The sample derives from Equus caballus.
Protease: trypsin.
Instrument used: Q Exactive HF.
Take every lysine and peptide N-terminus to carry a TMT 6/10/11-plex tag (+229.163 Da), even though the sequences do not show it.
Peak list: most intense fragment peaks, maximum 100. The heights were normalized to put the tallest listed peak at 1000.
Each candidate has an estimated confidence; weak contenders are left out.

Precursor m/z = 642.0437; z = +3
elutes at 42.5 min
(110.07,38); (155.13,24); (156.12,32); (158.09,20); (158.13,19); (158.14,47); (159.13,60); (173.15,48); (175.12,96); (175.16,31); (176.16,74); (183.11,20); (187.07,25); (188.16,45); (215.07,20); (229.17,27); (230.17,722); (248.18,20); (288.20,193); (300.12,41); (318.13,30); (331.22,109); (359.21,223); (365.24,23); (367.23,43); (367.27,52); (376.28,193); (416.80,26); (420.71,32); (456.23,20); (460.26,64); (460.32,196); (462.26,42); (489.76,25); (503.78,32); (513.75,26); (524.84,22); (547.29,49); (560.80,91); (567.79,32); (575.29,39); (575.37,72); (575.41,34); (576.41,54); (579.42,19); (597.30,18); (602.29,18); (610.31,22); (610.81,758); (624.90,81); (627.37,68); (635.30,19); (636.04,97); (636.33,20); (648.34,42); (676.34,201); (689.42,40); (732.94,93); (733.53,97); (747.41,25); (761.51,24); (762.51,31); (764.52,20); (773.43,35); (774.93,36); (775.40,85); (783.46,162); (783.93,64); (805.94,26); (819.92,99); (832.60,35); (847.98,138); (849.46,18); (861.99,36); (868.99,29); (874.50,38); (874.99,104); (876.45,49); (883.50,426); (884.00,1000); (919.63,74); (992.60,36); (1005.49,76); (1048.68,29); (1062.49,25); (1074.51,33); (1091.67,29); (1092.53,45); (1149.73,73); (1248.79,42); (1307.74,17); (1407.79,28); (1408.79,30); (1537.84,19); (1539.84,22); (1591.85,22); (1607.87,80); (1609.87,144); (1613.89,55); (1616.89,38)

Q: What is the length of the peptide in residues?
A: The peptide is 11 residues long.

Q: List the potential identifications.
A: ETSEVTESVKK (confidence 0.99)

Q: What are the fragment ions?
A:
ion	m/z
whole tag	230.17
internal TSE-H2O	300.12
internal TSE	318.13
a1	331.22
b1	359.21
y2^2+	367.27
y1	376.28
y3^2+	416.80
b2	460.26
y4^2+	460.32
y5^2+	524.84
b3	547.29
y6^2+	575.37
y7^2+	624.90
parent-H2O^3+	636.04
a4	648.34
b4	676.34
y8^2+	689.42
y9^2+	732.94
y2	733.53
a5	747.41
b10^2+	774.93
b5	775.40
y10^2+	783.46
y3	832.60
b6	876.45
y4	919.63
b7	1005.49
y5	1048.68
b8-H2O	1074.51
b8	1092.53
y6	1149.73
y7	1248.79

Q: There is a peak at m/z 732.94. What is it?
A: The peak at m/z 732.94 is assigned to y9^2+, which represents the last 9 residues (SEVTESVKK), charge 2+.

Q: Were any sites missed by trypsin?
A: Yes, 1; the enzyme did not cut after K10.

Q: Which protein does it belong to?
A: Triadin (TRDN, A0A9L0SGU7), residues 599 to 609.

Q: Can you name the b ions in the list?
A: b1, b2, b3, b4, b5, b6, b7, b8 and b10.